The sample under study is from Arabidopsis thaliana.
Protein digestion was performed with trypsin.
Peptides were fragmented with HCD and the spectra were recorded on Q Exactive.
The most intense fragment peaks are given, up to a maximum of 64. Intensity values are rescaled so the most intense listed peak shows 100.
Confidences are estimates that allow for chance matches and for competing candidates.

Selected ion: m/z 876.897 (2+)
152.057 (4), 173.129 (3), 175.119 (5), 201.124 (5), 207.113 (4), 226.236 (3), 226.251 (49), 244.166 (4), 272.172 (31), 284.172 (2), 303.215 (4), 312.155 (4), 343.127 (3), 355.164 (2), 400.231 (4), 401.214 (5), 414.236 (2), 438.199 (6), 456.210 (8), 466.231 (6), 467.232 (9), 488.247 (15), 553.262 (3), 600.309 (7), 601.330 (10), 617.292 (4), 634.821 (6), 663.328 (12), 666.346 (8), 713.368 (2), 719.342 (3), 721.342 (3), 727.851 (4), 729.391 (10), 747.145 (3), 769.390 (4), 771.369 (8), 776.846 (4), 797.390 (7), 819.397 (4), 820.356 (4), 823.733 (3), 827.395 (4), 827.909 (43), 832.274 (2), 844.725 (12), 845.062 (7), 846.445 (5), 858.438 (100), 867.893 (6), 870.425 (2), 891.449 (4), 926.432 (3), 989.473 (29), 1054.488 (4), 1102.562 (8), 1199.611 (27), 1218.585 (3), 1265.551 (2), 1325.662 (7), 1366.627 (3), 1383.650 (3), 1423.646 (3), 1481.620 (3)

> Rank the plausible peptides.
LSEGS(ph)PLMEQLSEPR
ID confidence: 99%

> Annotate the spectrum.
173.129 → a2
175.119 → y1
201.124 → b2
272.172 → y2
312.155 → b3-H2O
401.214 → y3
456.210 → b5-H3PO4
488.247 → y4
553.262 → b6-H3PO4
600.309 → y10²⁺
601.330 → y5
634.821 → y11-H3PO4²⁺
663.328 → y12-H3PO4²⁺
666.346 → b7-H3PO4
727.851 → y13-H3PO4²⁺
729.391 → y6
771.369 → y14-H3PO4²⁺
776.846 → y13²⁺
797.390 → b8-H3PO4
820.356 → y14²⁺
827.909 → precursor-H3PO4²⁺
858.438 → y7
867.893 → precursor-H2O²⁺
926.432 → b9-H3PO4
989.473 → y8
1054.488 → b10-H3PO4
1102.562 → y9
1199.611 → y10
1265.551 → b11
1325.662 → y12-H3PO4
1383.650 → b13-H3PO4
1481.620 → b13

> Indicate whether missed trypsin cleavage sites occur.
There are none.

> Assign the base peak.
Ion: y7. m/z: 858.438. Corresponds to the last 7 residues (EQLSEPR), charge 1+.

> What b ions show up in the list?
b2, b11 and b13.